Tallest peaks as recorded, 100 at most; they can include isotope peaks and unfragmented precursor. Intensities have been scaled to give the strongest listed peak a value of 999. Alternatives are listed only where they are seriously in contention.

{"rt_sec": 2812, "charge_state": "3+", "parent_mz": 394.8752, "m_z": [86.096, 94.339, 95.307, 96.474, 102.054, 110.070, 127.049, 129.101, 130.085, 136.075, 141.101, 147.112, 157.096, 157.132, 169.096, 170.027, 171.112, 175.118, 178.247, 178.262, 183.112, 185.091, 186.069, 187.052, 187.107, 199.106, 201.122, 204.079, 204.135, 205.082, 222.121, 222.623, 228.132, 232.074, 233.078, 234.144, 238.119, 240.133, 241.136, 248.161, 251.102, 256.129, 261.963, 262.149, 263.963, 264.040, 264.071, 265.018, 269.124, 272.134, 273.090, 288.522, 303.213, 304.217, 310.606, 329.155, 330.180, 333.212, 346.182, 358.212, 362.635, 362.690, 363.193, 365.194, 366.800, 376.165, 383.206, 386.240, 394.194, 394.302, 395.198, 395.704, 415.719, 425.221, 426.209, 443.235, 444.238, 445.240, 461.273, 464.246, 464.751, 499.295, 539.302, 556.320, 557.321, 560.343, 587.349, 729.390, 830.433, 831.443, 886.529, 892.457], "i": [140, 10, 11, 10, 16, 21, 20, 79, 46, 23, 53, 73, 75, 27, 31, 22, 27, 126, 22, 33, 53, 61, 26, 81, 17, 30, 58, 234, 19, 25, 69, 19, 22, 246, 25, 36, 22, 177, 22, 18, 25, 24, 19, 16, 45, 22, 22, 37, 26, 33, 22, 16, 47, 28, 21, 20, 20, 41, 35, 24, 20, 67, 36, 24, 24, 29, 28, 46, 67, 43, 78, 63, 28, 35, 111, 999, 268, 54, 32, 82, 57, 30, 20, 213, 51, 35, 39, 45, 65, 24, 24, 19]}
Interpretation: SPAPTGSHSLTK
How sure: 85%
Modified residues: none
Calculated mass: 1181.6041 Da
Precursor error: -0.2 ppm
Matched intensity: 17%
Cleavages seen: 6 of 11
Peptide ends: one end was not made by the enzyme
Ion assignments: {"86.096": "L/I immonium", "110.070": "H immonium", "129.101": "y_1-18", "130.085": "y_1-17", "147.112": "y_1", "157.096": "a_2", "185.091": "b_2", "228.132": "a_3", "238.119": "b_3-18", "248.161": "y_2", "256.129": "b_3", "365.194": "y_7^2", "415.719": "y_8^2", "464.246": "y_9^2", "464.751": "y_9^2 iso1", "729.390": "y_7", "830.433": "y_8", "831.443": "y_8 iso1"}

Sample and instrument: Recorded for this sample: organism: Saccharomyces cerevisiae. Protease used: trypsin. Fragmentation technique: HCD.